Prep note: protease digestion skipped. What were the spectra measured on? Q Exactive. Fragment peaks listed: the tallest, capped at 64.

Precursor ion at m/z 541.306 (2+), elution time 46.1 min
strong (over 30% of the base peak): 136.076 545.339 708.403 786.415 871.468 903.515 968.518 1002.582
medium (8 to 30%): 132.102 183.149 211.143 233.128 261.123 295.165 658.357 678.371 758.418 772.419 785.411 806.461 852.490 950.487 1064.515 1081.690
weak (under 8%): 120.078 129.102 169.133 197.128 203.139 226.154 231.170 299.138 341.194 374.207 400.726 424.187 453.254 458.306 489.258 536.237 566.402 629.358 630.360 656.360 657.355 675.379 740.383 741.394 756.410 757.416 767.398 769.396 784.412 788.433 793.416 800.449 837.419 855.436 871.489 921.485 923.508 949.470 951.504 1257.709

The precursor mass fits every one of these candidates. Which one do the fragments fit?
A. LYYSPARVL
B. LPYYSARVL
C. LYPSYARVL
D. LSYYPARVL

B.

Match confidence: 99%
Peak assignments: 871.468 y_7; 968.518 y_8; 708.403 y_6; 545.339 y_5; 136.076 immonium Y; 233.128 PY-CO internal; 261.123 PY internal; 183.149 a_2; 132.102 y_1; 211.143 b_2; 458.306 y_4; 374.207 b_3; 424.187 PYY internal; 231.170 y_2